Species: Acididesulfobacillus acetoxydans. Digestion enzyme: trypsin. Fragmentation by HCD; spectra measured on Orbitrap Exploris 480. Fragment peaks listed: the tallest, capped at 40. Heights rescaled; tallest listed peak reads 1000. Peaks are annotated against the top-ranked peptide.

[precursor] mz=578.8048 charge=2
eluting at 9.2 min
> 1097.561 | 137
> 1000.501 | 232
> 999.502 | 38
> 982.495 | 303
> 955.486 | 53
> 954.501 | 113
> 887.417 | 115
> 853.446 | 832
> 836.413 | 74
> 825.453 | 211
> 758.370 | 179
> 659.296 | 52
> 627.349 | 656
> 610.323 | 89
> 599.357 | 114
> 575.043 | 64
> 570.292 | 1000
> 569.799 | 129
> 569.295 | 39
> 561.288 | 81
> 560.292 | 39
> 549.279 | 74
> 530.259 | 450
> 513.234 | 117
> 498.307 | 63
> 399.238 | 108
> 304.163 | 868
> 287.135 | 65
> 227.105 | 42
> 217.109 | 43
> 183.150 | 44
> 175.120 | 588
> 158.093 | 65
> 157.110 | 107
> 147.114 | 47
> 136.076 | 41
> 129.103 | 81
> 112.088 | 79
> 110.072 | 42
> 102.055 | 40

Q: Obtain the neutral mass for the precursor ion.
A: 1155.595 Da, from (m/z − 1.00728) × 2.

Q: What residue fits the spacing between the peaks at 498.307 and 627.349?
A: The gap amounts to 129.042; the matching residue is glutamate (E) at residue mass 129.043.

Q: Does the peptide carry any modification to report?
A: No modification to report.

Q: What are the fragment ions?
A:
m/z 102.055: E immonium
m/z 112.088: R-NH3 immonium
m/z 157.110: y1-H2O+
m/z 158.093: y1-NH3+
m/z 175.120: y1+
m/z 227.105: internal-EP
m/z 287.135: y2-NH3+
m/z 304.163: y2+
m/z 399.238: b3+
m/z 498.307: b4+
m/z 513.234: y4-NH3+
m/z 530.259: y4+
m/z 569.799: precursor-H2O++
m/z 570.292: precursor-NH3++
m/z 599.357: a5+
m/z 610.323: b5-NH3+
m/z 627.349: b5+
m/z 758.370: y6+
m/z 825.453: a7+
m/z 836.413: b7-NH3+
m/z 853.446: b7+
m/z 887.417: y7+
m/z 982.495: b8+
m/z 1000.501: y8+

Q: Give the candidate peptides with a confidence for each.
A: RLEVEPEER
Confidence: 0.99
Could also be: none close

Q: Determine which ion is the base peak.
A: The signal at m/z 570.292 corresponds to precursor-NH3++, namely the whole peptide after loss of ammonia.

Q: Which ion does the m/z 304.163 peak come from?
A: The peak at m/z 304.163 is the ion y2+, which here means the last 2 residues (ER), charge 1+.

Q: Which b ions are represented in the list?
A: b3, b4, b5, b7 and b8.